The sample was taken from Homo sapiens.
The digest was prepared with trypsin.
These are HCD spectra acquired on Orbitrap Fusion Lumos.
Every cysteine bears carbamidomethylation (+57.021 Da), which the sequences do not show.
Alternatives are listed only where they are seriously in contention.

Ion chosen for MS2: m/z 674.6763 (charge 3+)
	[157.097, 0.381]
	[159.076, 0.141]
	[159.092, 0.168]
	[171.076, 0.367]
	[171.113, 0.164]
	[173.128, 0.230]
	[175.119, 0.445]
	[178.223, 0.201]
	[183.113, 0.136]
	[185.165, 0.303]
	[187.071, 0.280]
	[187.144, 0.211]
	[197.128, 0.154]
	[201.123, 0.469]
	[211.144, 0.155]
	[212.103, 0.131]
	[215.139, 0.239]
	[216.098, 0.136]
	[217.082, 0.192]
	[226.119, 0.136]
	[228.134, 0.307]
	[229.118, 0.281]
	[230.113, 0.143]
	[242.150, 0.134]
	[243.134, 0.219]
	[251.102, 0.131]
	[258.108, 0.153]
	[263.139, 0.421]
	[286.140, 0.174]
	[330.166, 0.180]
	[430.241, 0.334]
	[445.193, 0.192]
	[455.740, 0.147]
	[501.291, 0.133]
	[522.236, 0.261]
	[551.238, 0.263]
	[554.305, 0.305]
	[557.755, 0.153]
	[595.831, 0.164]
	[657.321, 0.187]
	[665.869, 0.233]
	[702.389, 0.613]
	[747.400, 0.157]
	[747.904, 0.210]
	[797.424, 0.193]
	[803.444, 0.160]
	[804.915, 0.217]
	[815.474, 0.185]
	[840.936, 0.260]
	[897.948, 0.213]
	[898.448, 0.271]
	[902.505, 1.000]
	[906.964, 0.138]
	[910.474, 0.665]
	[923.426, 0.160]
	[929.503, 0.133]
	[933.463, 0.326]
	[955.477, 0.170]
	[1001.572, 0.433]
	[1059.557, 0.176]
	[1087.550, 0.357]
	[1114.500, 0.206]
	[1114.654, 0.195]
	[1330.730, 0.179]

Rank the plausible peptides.
GVADADYSELVSIGSKPSAR, very high, 99%

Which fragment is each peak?
157.097 = b2, 175.119 = y1, 228.134 = b3, 258.108 = internal-ADA, 286.140 = internal-VAD, 330.166 = internal-SEL, 430.241 = y4, 501.291 = y10 2+, 665.869 = y13 2+, 702.389 = y7, 747.400 = y14 2+, 747.904 = y14 2+ isotope, 804.915 = y15 2+, 815.474 = y8, 897.948 = y17 2+, 898.448 = y17 2+ isotope, 902.505 = y9, 933.463 = y18 2+, 1001.572 = y10, 1114.654 = y11, 1330.730 = y13

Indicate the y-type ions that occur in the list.
y1, y4, y7, y8, y9, y10, y11, y13, y14, y15, y17 and y18.

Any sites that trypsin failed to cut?
The peptide contains none.